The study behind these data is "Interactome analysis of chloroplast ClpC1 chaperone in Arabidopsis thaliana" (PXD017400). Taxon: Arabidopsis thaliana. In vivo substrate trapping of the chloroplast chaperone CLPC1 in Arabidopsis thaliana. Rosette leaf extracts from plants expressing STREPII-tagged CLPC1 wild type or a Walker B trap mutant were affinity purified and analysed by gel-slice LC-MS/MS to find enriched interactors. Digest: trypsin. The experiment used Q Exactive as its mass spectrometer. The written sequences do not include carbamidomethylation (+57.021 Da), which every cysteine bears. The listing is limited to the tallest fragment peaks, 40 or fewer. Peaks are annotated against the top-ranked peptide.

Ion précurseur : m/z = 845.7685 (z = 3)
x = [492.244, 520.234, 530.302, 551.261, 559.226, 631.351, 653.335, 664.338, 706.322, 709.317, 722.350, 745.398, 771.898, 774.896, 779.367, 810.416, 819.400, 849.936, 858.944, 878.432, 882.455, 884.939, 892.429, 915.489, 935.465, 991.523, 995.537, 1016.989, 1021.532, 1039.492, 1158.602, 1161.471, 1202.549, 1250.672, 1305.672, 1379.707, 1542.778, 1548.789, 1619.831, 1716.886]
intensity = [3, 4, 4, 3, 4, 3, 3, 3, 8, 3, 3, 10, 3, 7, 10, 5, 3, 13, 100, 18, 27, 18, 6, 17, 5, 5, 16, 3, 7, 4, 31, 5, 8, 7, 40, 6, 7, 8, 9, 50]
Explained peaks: {"y5": 530.30, "y6 +T": 631.35, "y7 +N": 745.40, "y8 +H": 882.46, "y9 +L": 995.54, "y10 +Y": 1158.60, "y11 +F": 1305.67, "y11(2+)": 653.34, "y14 +GSV": 1548.79, "y14(2+)": 774.90, "y15 +A": 1619.83, "y15(2+)": 810.42, "y16 +P": 1716.89, "y16(2+)": 858.94, "y17(2+) +I": 915.49, "b5": 520.23, "b6 +W": 706.32, "b7 +I": 819.40, "y16-18(2+)": 849.94, "a5": 492.24}
Putative peptide: AGDIYWIPAGSVFYLHNTGLGQR
Confidence in the match: 0.99
Mass error: +5.1 ppm
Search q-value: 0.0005
Precursor neutral mass: 2534.284 Da
Order not shown by the fragments: A1-Y5, G10-V12, G19-R23